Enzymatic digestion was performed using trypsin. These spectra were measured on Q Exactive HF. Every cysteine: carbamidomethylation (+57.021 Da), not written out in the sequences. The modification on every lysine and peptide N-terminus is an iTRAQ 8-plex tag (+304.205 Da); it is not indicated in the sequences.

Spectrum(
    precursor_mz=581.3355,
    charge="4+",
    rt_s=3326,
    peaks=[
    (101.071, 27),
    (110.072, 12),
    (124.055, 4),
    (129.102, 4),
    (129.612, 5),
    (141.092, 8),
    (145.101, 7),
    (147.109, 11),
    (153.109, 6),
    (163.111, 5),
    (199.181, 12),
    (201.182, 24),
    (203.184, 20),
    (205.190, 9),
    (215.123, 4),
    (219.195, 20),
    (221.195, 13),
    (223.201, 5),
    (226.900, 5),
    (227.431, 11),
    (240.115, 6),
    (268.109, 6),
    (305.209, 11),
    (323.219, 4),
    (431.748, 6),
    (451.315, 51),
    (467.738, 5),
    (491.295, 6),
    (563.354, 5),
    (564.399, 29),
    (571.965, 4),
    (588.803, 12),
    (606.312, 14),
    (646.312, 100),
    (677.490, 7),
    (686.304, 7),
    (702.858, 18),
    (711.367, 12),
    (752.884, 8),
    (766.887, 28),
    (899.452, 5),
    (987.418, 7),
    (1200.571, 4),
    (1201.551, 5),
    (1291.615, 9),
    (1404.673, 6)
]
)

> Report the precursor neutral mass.
Subtract 1.00728 from the m/z and multiply the result by 4: 2321.313 Da.

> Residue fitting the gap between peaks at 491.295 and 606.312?
For a gap of 115.017, the match is aspartate (D), with residue mass 115.027.

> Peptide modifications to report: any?
No reportable modification.

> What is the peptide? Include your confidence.
WDGRDLEDLQILIK (near certain, 99%)

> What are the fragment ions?
immonium Q at 101.071, y1 at 451.315, b5²⁺ at 467.738, b1 at 491.295, y2 at 564.399, b7²⁺ at 588.803, b2 at 606.312, b8²⁺ at 646.312, y3 at 677.490, b9²⁺ at 702.858, b10²⁺ at 766.887, b8 at 1291.615

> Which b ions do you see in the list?
b1, b2, b5, b7, b8, b9 and b10.